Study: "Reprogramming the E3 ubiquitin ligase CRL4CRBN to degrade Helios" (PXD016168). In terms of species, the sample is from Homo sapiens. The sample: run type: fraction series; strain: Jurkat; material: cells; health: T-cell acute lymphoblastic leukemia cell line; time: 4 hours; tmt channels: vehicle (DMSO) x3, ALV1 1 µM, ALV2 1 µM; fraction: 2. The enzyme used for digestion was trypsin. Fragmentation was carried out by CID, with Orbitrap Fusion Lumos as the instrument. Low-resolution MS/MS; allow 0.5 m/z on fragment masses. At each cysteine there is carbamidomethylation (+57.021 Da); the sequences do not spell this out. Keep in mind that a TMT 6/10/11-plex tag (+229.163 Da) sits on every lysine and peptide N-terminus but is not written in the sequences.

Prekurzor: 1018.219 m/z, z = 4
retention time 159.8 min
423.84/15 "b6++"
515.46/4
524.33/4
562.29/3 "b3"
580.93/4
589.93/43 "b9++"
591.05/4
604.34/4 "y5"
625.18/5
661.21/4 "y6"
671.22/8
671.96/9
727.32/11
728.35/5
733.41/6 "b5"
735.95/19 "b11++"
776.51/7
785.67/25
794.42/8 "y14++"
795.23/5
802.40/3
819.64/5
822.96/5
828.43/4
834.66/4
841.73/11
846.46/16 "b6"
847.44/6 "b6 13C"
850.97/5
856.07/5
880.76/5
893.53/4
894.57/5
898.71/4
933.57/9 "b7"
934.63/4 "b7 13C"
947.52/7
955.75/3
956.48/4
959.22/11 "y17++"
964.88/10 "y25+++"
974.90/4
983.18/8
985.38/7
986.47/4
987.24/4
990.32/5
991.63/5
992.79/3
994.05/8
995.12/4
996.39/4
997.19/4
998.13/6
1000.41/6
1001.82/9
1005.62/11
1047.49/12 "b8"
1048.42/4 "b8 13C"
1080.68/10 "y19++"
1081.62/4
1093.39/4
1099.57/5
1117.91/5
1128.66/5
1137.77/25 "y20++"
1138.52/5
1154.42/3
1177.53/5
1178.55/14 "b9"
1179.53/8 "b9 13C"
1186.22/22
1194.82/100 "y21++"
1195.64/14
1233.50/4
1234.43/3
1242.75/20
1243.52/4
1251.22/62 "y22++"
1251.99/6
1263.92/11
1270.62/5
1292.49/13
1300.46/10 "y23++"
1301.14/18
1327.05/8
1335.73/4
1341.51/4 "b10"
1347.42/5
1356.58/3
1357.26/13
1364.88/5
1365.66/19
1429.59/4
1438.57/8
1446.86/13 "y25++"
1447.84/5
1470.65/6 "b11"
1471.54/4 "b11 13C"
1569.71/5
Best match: AM[Oxidation]NGNLSNMYEVLNNNEESLTCGIEQHTGENVSR (confident, 99%)
Calculated mass: 4068.8414 Da
Bonds covered: 16 of 33
Protein: Magnesium transporter NIPA2 (NIPA2, Q8N8Q9)
Species: Homo sapiens
Observed mass: 4068.847 Da